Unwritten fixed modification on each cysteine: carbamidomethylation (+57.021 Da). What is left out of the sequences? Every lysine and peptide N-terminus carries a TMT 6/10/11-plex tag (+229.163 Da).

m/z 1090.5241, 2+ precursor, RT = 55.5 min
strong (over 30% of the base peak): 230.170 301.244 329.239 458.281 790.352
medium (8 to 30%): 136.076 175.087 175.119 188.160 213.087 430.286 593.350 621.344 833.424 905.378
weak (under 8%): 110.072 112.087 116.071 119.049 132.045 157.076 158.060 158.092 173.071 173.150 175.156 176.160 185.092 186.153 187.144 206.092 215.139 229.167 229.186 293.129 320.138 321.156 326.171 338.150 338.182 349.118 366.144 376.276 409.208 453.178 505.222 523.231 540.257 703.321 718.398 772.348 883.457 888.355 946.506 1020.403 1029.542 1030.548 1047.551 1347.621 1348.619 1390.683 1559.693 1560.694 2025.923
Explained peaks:
112.087  imm. R-NH3
136.076  imm. Y
158.092  y1-NH3
175.119  y1
185.092  internal PD-CO
187.144  internal LT-CO
213.087  internal PD
215.139  internal LT
230.170  tag ion
301.244  a1
321.156  y2-NH3
326.171  internal PDL
329.239  b1
338.150  internal YW(+15.99)-CO
338.182  y2
366.144  internal YW(+15.99)
430.286  a2
453.178  internal SYW(+15.99)
458.281  b2
523.231  y3-NH3
540.257  y3
593.350  a3
621.344  b3
703.321  y4
718.398  b4
772.348  y5-H2O
790.352  y5
833.424  b5
888.355  y6-NH3
905.378  y6
946.506  b6
1020.403  y7
1029.542  b7-H2O
1047.551  b7
1347.621  y10
1348.619  y10 M+1
1390.683  b10
1559.693  y12
1560.694  y12 M+1
Peptide candidates:
1. VEYPDLTIDDSYW(+15.99)YR, probability 90%
Mods: oxidation on W13 | Molecular formula: C98[13C]4H143N20[15N]O32 | Intensity explained: 84% | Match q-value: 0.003 | Protein: Laminin subunit alpha-2 (Lama2, Q60675) | Residues: 2213-2227 | Species: Mus musculus | Neutral mass: 2179.034 Da | Stretches of unproven order: none

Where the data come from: Sample organism: Mus musculus. Experimental condition: strain: C57BL/6 background; material: tibialis anterior muscle; health: mixed: healthy and Duchenne muscular dystrophy models; time: 16 weeks of age; multiplexed genotypes: wild type, mdx, mdx52 (3 mice each); fraction: IEF fraction 01. Digestion was done with trypsin. For these measurements the instrument was Q Exactive and fragmentation was done by HCD.